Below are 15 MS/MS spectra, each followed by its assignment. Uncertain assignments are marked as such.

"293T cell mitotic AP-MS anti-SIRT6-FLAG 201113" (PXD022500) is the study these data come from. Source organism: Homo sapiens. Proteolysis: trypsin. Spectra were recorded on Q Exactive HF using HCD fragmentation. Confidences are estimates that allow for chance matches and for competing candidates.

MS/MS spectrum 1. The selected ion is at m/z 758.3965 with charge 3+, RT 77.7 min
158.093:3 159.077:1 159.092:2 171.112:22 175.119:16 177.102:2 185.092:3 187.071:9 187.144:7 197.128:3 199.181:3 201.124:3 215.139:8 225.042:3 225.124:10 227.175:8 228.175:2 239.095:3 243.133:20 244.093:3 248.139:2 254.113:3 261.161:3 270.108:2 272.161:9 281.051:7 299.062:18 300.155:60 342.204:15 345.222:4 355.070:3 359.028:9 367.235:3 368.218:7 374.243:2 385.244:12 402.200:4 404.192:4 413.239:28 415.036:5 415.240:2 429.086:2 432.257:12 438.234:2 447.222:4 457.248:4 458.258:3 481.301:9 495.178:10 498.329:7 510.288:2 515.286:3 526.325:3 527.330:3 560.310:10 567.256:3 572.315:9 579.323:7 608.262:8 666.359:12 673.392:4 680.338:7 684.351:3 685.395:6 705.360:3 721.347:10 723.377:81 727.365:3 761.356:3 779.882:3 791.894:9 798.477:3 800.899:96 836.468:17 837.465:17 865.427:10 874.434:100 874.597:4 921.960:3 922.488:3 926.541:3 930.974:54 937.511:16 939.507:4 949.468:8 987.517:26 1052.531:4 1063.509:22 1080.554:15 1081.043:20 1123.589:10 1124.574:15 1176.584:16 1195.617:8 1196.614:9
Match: LGELLFPSSLAGETLGSFSGLR and a sodium ion in place of a proton (+21.982 Da), position not fixed by the fragments
Probability correct: 90%
Species: Homo sapiens
Fragment ions: 175.119 y1, 345.222 y3, 432.257 y4, 579.323 y5, 666.359 y6, 723.377 y7, 836.468 y8, 937.511 y9, 800.899 y16 2+, 874.434 y17 2+, 930.974 y18 2+, 987.517 y19 2+, 1080.554 y21 2+, 171.112 b2, 300.155 b3, 413.239 b4, 526.325 b5, 673.392 b6, 158.093 y1-NH3, 791.894 y16-H2O 2+, 865.427 y17-H2O 2+, 272.161 a3, 385.244 a4, 498.329 a5, 159.077 int GE-CO, 185.092 int PS, 187.071 int GE, 187.144 int TL-CO, 197.128 int TL-H2O, 199.181 int LL-CO, 201.124 int SL, 215.139 int TL, 225.124 int EL-H2O, 227.175 int LL, 243.133 int EL, 261.161 int LF, 374.243 int LLF, 837.465 y8 iso1

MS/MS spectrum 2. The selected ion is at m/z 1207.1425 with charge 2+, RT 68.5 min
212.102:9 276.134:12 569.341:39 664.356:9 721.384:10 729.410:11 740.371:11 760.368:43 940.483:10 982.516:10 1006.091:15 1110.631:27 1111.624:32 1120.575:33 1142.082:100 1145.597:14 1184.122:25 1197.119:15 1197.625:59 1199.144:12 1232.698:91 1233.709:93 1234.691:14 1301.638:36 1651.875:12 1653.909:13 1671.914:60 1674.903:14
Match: TTVFQYPVGWPPVQELPPSLR at M+2
Probability correct: 55%
Runners-up: something else 45%
Fragment ions: 569.341 y5, 1232.698 y11, 1671.914 y15, 740.371 b6, 729.410 y13-H2O 2+, 1653.909 y15-H2O, 1197.119 parent-H2O 2+, 1197.625 parent-NH3 2+, 1233.709 y11 iso1

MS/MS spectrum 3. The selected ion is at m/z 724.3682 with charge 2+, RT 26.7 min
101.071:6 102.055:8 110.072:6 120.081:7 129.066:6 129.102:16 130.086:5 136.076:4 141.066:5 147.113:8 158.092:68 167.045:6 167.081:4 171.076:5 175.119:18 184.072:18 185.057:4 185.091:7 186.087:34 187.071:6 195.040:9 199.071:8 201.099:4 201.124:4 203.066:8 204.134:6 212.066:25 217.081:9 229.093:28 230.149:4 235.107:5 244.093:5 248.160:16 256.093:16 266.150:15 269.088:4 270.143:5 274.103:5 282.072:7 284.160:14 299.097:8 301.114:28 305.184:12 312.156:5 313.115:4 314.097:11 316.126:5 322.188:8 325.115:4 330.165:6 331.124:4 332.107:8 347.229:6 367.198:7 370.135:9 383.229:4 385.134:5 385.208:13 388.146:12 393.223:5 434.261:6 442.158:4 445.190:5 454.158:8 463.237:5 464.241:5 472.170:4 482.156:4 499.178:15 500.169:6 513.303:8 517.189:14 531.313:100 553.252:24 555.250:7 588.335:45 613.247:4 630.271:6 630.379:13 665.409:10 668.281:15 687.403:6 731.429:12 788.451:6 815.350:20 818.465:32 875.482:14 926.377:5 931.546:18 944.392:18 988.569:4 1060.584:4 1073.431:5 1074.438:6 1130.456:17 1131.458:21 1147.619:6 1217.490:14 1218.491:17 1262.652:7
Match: (+57.02)-GADSELSTVPSVTK
Probability correct: 70%
Runners-up: something else 30%
Fragment ions: 147.113 y1, 248.160 y2, 347.229 y3, 434.261 y4, 531.313 y5, 630.379 y6, 731.429 y7, 818.465 y8, 931.546 y9, 1060.584 y10, 1147.619 y11, 1262.652 y12, 186.087 b2, 301.114 b3, 388.146 b4, 517.189 b5, 630.271 b6, 129.102 y1-H2O, 130.086 y1-NH3, 230.149 y2-H2O, 513.303 y5-H2O, 370.135 b4-H2O, 499.178 b5-H2O, 158.092 a2, 256.093 int ADS-H2O, 266.150 int VPS-H2O, 274.103 int ADS, 284.160 int VPS, 312.156 int SEL-H2O, 314.097 int DSE-H2O, 330.165 int SEL, 332.107 int DSE, 383.229 int VPSV, 385.208 int STVP, 445.190 int DSEL, 102.055 immonium E

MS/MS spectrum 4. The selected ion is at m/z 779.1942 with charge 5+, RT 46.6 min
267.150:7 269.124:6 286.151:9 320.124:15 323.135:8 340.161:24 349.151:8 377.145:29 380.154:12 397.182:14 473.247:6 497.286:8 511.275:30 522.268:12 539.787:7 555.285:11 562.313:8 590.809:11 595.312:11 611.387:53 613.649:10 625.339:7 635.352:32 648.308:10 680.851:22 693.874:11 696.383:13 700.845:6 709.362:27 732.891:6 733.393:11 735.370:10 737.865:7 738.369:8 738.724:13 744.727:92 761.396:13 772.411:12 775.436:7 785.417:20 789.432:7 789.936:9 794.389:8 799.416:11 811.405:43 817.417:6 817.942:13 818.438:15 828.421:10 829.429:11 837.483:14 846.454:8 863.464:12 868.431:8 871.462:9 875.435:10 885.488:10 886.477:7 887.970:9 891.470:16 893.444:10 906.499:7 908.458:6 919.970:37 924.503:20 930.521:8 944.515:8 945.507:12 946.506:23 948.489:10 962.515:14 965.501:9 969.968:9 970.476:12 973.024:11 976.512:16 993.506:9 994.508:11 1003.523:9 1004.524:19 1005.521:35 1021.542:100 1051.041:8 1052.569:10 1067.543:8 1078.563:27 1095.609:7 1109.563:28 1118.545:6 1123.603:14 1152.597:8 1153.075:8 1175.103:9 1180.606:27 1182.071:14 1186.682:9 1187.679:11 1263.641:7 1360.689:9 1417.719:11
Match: (+57.02)-GDFFPPERPQQLPHGLGGIGM(+15.99)GLGPGGQPIDANHLNK
Probability correct: 30%
Runners-up: something else 70%
Fragment ions: 625.339 y5, 696.383 y6, 811.405 y7, 924.503 y8, 1021.542 y9, 511.275 y9 2+, 1263.641 y12, 1360.689 y13, 680.851 y13 2+, 1417.719 y14, 709.362 y14 2+, 473.247 y14 3+, 1123.603 y33 3+, 377.145 b3, 735.370 b12 2+, 994.508 b18 2+, 1051.041 b19 2+, 1153.075 b21 2+, 794.389 y7-NH3, 1003.523 y9-H2O, 1004.524 y9-NH3, 595.312 y11-NH3 2+, 700.845 y14-NH3 2+, 785.417 y16-H2O 2+, 349.151 a3, 269.124 int GPGG, 340.161 int PGGQ, 648.308 int PIDANH

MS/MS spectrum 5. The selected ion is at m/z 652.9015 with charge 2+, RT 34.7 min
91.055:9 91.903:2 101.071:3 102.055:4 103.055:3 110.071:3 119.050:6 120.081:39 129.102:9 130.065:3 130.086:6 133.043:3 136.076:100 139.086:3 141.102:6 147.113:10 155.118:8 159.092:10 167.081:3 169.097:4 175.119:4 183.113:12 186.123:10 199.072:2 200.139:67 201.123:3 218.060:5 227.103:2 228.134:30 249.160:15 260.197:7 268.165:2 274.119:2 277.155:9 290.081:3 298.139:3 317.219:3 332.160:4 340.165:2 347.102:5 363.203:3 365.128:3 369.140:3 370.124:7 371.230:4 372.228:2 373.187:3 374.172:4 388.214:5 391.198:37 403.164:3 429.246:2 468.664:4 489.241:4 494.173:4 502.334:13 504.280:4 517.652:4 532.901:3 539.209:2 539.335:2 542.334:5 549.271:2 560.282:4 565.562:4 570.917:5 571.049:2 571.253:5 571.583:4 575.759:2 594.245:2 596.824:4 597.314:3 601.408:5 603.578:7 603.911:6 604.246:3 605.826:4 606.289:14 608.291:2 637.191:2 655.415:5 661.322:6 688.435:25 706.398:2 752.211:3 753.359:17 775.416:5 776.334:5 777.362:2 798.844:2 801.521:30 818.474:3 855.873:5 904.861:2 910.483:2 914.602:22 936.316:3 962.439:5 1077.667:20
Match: NLYIISVK(+57.02)GIK
Probability correct: 90%
Modified residues: carbamidomethylation on K8; Molecular formula: C61H105N15O16; Theoretical neutral mass: 1303.7864 Da; Bonds covered: 9 of 10; Species: Homo sapiens
Fragment ions: 147.113 y1, 260.197 y2, 317.219 y3, 502.334 y4, 601.408 y5, 688.435 y6, 801.521 y7, 914.602 y8, 1077.667 y9, 539.335 y9 2+, 228.134 b2, 391.198 b3, 504.280 b4, 129.102 y1-H2O, 130.086 y1-NH3, 373.187 b3-H2O, 374.172 b3-NH3, 200.139 a2, 363.203 a3, 183.113 int IS-H2O, 201.123 int IS, 249.160 int LY-CO, 277.155 int LY, 429.246 int SVK(+57.02)G, 136.076 immonium Y

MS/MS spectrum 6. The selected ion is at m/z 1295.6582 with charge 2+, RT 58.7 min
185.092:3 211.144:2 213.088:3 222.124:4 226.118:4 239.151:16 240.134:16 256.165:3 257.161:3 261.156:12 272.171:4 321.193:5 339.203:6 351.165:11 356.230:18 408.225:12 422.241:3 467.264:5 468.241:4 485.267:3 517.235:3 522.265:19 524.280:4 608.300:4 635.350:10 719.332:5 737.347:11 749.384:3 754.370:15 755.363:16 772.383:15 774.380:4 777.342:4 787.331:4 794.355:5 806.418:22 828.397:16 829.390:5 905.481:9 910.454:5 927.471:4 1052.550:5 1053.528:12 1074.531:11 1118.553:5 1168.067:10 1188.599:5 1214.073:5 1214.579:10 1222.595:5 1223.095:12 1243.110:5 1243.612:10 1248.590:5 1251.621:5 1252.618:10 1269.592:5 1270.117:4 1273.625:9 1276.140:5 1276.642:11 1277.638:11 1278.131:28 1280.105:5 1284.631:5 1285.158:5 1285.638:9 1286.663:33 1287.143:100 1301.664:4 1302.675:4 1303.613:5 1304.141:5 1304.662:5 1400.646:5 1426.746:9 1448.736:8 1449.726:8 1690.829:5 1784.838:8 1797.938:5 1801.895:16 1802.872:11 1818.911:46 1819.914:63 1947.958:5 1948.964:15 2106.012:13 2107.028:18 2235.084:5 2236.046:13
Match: no confident match

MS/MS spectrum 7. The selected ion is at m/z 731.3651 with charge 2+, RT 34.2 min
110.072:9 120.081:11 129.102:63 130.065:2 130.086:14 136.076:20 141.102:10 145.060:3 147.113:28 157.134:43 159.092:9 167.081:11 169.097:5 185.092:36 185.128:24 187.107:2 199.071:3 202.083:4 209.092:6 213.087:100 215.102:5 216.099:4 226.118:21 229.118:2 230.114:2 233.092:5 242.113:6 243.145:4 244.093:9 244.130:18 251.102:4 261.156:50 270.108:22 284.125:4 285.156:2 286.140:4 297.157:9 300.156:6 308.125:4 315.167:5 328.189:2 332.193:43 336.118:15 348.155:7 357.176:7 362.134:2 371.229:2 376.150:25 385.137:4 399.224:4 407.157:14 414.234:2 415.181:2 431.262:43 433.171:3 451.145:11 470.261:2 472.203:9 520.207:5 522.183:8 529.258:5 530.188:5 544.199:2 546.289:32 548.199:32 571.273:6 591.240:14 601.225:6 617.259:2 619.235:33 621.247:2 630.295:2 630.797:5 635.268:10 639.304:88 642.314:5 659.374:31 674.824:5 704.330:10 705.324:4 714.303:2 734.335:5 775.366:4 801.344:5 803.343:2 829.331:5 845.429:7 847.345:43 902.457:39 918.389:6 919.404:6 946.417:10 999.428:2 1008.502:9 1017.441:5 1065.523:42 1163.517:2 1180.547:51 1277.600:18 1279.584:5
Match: LAPDYD(+57.02)ALDVANK
Probability correct: 70%
Runners-up: something else 30%
Fragment ions: 147.113 y1, 261.156 y2, 332.193 y3, 431.262 y4, 546.289 y5, 659.374 y6, 902.457 y8, 1065.523 y9, 1180.547 y10, 1277.600 y11, 639.304 y11 2+, 674.824 y12 2+, 185.128 b2, 129.102 y1-H2O, 130.086 y1-NH3, 243.145 y2-H2O, 244.130 y2-NH3, 315.167 y3-NH3, 414.234 y4-NH3, 529.258 y5-NH3, 1163.517 y10-NH3, 630.295 y11-H2O 2+, 630.797 y11-NH3 2+, 714.303 b6-H2O, 157.134 a2, 141.102 int AP-CO, 169.097 int AP, 185.092 int PD-CO, 187.107 int DV-CO, 213.087 int PD, 215.102 int DV, 216.099 int D(+57.02)A-CO, 229.118 int LD, 244.093 int D(+57.02)A, 284.125 int APD, 285.156 int VAN, 286.140 int DVA, 300.156 int ALD, 308.125 int YD(+57.02)-CO, 328.189 int LDV, 336.118 int YD(+57.02), 357.176 int D(+57.02)AL, 376.150 int PDY, 399.224 int ALDV, 407.157 int YD(+57.02)A, 451.145 int DYD(+57.02), 472.203 int D(+57.02)ALD, 522.183 int DYD(+57.02)A, 548.199 int PDYD(+57.02), 619.235 int PDYD(+57.02)A, 136.076 immonium Y

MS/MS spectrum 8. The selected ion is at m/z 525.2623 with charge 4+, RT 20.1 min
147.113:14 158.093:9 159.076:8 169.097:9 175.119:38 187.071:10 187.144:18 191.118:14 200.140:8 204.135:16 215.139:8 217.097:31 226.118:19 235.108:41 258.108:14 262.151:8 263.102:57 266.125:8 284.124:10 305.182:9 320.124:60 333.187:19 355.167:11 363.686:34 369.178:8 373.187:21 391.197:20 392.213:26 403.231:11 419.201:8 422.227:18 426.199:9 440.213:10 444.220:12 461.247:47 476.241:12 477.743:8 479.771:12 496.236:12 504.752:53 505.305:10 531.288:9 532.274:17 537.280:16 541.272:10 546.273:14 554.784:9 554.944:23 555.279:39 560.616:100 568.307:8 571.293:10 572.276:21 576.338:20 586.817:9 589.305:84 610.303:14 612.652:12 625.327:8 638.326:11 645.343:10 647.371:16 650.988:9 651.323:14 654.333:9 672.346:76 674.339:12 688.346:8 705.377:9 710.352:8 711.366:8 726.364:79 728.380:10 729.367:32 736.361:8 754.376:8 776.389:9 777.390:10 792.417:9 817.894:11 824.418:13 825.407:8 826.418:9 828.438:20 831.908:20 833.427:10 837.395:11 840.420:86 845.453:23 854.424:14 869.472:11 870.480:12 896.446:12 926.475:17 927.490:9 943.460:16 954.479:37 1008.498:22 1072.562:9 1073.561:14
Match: FDGVPQR(+28.03)FDGPQHQQASR
Probability correct: 85%
Runners-up: something else 15%
Modified residues: dimethylation on R7; Molecular formula: C91H136N30O28; Theoretical neutral mass: 2097.0140 Da; Bonds covered: 14 of 17; Species: Homo sapiens
Fragment ions: 175.119 y1, 262.151 y2, 333.187 y3, 461.247 y4, 589.305 y5, 726.364 y6, 363.686 y6 2+, 854.424 y7, 476.241 y8 2+, 1008.498 y9, 504.752 y9 2+, 840.420 y14 2+, 560.616 y14 3+, 612.652 y16 3+, 650.988 y17 3+, 263.102 b2, 320.124 b3, 828.438 b7, 158.093 y1-NH3, 444.220 y4-NH3, 571.293 y5-H2O, 572.276 y5-NH3, 837.395 y7-NH3, 419.201 y7-NH3 2+, 496.236 y9-NH3 2+, 831.908 y14-NH3 2+, 235.108 a2, 159.076 int AS, 226.118 int PQ, 266.125 int QH, 369.178 int DGVP, 672.346 int PQR(+28.03)FD, 729.367 int PQR(+28.03)FDG, 651.323 y17 3+ iso1

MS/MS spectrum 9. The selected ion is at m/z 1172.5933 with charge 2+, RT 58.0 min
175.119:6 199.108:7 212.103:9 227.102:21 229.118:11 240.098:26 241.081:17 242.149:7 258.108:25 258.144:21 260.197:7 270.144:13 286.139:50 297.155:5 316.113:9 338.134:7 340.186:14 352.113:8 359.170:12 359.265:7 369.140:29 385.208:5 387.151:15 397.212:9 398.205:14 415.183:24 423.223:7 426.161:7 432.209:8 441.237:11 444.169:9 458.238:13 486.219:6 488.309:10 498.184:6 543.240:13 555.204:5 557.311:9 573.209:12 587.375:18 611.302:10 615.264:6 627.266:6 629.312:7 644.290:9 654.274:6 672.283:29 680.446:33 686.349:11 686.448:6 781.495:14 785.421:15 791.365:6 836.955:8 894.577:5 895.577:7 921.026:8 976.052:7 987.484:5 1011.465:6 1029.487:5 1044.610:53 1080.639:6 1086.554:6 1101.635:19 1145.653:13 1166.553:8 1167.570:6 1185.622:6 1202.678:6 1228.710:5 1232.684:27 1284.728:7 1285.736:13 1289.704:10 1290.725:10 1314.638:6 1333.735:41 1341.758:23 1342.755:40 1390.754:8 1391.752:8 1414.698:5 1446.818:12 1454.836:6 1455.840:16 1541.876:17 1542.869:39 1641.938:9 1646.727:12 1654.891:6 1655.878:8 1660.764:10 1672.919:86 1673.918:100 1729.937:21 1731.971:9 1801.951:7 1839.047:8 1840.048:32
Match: (+57.02)-VEEQEPELTSTPNFVVEVIK
Probability correct: 30%
Runners-up: VE(+57.02)EQEPELTSTPNFVVEVIK 5%; something else 65%
Same sequence; the site is what is uncertain.
Fragment ions (first sequence): 260.197 y2, 359.265 y3, 488.309 y4, 587.375 y5, 686.448 y6, 1044.610 y9, 1145.653 y10, 1232.684 y11, 1333.735 y12, 1446.818 y13, 1672.919 y15, 836.955 y15 2+, 1801.951 y16, 286.139 b2, 415.183 b3, 543.240 b4, 672.283 b5, 1011.465 b8, 1654.891 y15-H2O, 1655.878 y15-NH3, 654.274 b5-H2O, 258.144 a2, 644.290 a5, 340.186 int PEL, 359.170 int PNF, 369.140 int EEQ-H2O, 387.151 int EEQ, 441.237 int PELT, 458.238 int PNFV, 557.311 int PNFVV, 629.312 int PELTST, 686.349 int PNFVVE, 1673.918 y15 iso1

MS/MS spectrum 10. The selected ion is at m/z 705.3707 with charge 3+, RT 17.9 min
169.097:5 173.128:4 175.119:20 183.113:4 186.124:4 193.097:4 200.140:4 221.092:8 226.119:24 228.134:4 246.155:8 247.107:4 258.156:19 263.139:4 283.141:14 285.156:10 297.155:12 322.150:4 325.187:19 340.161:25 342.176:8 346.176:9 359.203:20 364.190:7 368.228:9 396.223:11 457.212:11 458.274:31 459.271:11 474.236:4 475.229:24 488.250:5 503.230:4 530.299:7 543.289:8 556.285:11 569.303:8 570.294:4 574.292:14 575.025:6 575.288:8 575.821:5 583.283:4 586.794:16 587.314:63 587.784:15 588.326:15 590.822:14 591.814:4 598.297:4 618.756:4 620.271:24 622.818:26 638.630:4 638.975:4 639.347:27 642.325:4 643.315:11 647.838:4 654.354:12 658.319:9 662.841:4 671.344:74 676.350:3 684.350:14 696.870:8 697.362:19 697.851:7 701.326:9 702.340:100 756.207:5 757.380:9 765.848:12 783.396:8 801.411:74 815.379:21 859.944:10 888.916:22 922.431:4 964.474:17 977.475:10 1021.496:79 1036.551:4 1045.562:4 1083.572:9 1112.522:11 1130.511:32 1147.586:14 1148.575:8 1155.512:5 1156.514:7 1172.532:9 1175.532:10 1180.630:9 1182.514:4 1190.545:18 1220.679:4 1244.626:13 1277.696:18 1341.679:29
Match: APQVYTIPPPKEQM(+15.99)AK(+57.02)DK
Probability correct: 15%
Runners-up: APQVYTIPPPKEQM(+15.99)AKDK(+57.02) 5%; APQVYTIPPPKE(+57.02)QM(+15.99)AKDK 5%; APQVYTIPPPKEQM(+15.99)AKD(+57.02)K 5%; something else 70%
Same sequence; the site is what is uncertain.
Fragment ions (first sequence): 922.431 y7, 1147.586 y9, 574.292 y9 2+, 1244.626 y10, 622.818 y10 2+, 1341.679 y11, 671.344 y11 2+, 859.944 y14 2+, 169.097 b2, 297.155 b3, 396.223 b4, 1083.572 y9-CH4SO, 1180.630 y10-CH4SO, 590.822 y10-CH4SO 2+, 639.347 y11-CH4SO 2+, 642.325 b6-H2O, 588.326 b11-NH3 2+, 368.228 a4

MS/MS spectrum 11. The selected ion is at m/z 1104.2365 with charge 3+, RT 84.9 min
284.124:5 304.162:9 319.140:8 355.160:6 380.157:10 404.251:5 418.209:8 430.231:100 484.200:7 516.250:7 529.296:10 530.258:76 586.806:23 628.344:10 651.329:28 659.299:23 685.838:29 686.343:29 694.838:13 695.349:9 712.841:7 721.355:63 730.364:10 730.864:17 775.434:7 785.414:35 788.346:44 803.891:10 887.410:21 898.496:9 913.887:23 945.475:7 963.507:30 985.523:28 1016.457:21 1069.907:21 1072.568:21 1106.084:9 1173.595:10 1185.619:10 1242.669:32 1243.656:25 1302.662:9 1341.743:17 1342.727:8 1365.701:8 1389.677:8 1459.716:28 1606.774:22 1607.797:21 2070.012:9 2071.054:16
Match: (+57.02)-ASLDRPFTNLESAFYSIVGLSSLGAQVPDAK
Probability correct: 30%
Runners-up: ASLD(+57.02)RPFTNLESAFYSIVGLSSLGAQVPDAK 20%; something else 50%
Same sequence; the site is what is uncertain.
Fragment ions (first sequence): 430.231 y4, 529.296 y5, 785.414 y8, 898.496 y9, 985.523 y10, 1072.568 y11, 1242.669 y13, 1341.743 y14, 945.475 b8, 530.258 b9 2+, 586.806 b10 2+, 651.329 b11 2+, 694.838 b12 2+, 1459.716 b13, 730.364 b13 2+, 1606.774 b14, 803.891 b14 2+, 685.838 b12-H2O 2+, 686.343 b12-NH3 2+, 721.355 b13-H2O 2+, 284.124 int PDA, 730.864 b13 2+ iso1

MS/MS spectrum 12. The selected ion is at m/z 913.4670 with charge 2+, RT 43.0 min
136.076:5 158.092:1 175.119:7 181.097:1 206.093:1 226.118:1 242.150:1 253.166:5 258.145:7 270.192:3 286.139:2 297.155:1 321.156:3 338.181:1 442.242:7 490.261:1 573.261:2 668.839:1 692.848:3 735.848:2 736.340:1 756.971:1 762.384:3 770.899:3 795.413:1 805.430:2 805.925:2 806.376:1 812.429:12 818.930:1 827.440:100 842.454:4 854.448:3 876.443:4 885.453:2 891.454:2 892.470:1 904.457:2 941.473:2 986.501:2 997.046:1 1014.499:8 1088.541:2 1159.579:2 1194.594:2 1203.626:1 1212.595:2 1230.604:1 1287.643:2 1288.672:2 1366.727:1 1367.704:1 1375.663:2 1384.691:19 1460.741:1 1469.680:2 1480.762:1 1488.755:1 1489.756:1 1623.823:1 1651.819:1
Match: D(+57.02)IRPGAAFEPTYIYR
Probability correct: 45%
Runners-up: (+57.02)-DIRPGAAFEPTYIYR 45%
Same sequence; the site is what is uncertain.
Species: Homo sapiens
Fragment ions (first sequence): 175.119 y1, 338.181 y2, 812.429 y6, 941.473 y7, 1088.541 y8, 1159.579 y9, 1230.604 y10, 1287.643 y11, 1384.691 y12, 692.848 y12 2+, 770.899 y13 2+, 827.440 y14 2+, 286.139 b2, 442.242 b3, 885.453 b8, 1014.499 b9, 1212.595 b11, 1375.663 b12, 1488.755 b13, 1651.819 b14, 158.092 y1-NH3, 321.156 y2-NH3, 762.384 y13-NH3 2+, 818.930 y14-NH3 2+, 1194.594 b11-H2O, 258.145 a2, 986.501 a9, 1623.823 a14, 904.457 parent-H2O 2+, 226.118 int PGA, 270.192 int IR, 297.155 int PGAA, 136.076 immonium Y, 1489.756 b13 iso1

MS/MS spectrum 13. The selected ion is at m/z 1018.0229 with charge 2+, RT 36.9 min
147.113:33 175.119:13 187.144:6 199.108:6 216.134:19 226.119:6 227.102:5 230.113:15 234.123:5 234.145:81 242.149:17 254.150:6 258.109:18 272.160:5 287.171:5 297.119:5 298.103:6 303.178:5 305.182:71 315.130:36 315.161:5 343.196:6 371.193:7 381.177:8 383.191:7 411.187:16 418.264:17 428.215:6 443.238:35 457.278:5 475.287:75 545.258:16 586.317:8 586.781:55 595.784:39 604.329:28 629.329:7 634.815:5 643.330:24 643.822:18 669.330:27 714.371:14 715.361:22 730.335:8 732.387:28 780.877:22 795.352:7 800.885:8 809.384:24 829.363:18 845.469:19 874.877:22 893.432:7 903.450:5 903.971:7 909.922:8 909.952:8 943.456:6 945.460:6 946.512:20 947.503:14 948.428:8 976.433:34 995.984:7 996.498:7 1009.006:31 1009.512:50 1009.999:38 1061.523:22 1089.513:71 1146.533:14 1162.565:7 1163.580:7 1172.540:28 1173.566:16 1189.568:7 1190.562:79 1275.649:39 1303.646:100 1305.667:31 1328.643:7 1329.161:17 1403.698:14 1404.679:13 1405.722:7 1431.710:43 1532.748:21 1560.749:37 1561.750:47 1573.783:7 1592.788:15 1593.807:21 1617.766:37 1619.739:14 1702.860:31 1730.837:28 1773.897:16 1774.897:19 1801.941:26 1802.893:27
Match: (+57.02)-ATGRPEC(+57.02)FLTIQEGLASK
Probability correct: 65%
Runners-up: something else 35%
Fragment ions: 147.113 y1, 234.145 y2, 305.182 y3, 418.264 y4, 475.287 y5, 604.329 y6, 732.387 y7, 845.469 y8, 946.512 y9, 1592.788 y14, 230.113 b2, 443.238 b4, 669.330 b6, 829.363 b7, 976.433 b8, 1089.513 b9, 545.258 b9 2+, 1190.562 b10, 595.784 b10 2+, 1303.646 b11, 1431.710 b12, 1560.749 b13, 780.877 b13 2+, 1617.766 b14, 809.384 b14 2+, 1730.837 b15, 216.134 y2-H2O, 287.171 y3-H2O, 457.278 y5-H2O, 586.317 y6-H2O, 714.371 y7-H2O, 715.361 y7-NH3, 1172.540 b10-H2O, 586.781 b10-H2O 2+, 948.428 a8, 1061.523 a9, 1162.565 a10, 1275.649 a11, 1532.748 a13, 1702.860 a15, 1009.006 parent-H2O 2+, 1009.512 parent-NH3 2+, 199.108 int PE-CO, 227.102 int PE, 242.149 int IQ, 254.150 int LAS-H2O, 258.109 int QE, 272.160 int LAS, 297.119 int QEG-H2O, 315.130 int QEG, 343.196 int TIQ, 371.193 int IQE, 428.215 int IQEG, 1561.750 b13 iso1

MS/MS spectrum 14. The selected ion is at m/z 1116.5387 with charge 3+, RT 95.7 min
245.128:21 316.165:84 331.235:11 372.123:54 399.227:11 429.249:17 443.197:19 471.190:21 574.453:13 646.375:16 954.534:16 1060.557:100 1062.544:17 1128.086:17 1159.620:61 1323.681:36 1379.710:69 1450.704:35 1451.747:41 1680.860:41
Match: C(+57.02)LDVPFAIC(+57.02)DC(+57.02)TTLTQAGYVGEDIESVIAK at M+2
Probability correct: 55%
Runners-up: something else 45%
Fragment ions: 331.235 y3, 646.375 y6, 1060.557 y10, 1159.620 y11, 1379.710 y13, 316.165 int PFA, 429.249 int PFAI

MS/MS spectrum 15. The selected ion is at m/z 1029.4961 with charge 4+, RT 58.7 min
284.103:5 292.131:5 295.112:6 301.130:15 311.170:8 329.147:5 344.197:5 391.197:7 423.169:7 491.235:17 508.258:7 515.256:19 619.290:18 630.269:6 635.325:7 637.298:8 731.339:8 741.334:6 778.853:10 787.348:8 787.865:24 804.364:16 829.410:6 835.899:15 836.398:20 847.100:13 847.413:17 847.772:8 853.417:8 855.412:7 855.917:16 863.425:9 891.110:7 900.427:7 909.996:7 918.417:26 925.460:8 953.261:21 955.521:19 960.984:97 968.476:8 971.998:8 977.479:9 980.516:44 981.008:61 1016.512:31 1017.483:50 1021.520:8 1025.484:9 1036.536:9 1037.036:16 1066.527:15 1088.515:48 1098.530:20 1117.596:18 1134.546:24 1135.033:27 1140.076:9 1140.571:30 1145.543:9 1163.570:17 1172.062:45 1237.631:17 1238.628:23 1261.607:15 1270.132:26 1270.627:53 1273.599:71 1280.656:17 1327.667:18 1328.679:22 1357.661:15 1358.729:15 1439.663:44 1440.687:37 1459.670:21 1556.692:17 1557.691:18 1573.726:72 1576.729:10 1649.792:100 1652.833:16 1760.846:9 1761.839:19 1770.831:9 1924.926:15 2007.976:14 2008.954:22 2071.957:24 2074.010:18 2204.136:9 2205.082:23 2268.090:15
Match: YINFEHNVAGQWNPVFM(+15.99)QPLPEEEIVIRDDQDPR at M+3
Probability correct: 55%
Runners-up: YINFEHNVAGQWN(+0.98)PVFM(+15.99)QPLPEEEIVIRDDQDPR at M+2 35%
Either deamidation, or the instrument picked a heavier isotope.
Species: Homo sapiens
Fragment ions (first sequence): 515.256 y4, 855.917 y14 2+, 960.984 y16 2+, 1098.530 y18 2+, 1172.062 y19 2+, 1270.132 y21 2+, 847.100 y21 3+, 391.197 b3, 804.364 b6, 918.417 b7, 1017.483 b8, 1088.515 b9, 1145.543 b10, 1273.599 b11, 637.298 b11 2+, 1459.670 b12, 1573.726 b13, 787.348 b13 2+, 835.899 b14 2+, 847.413 y14-NH3 2+, 1016.512 y17-NH3 2+, 1066.527 y18-CH4SO 2+, 1163.570 y19-NH3 2+, 1261.607 y21-NH3 2+, 1556.692 b13-NH3, 778.853 b13-NH3 2+, 311.170 int NPV, 344.197 int PVF, 423.169 int FM(+15.99)Q, 491.235 int PVFM(+15.99), 619.290 int PVFM(+15.99)Q, 836.398 b14 2+ iso1, 1270.627 y21 2+ iso1, 1557.691 b13-NH3 iso1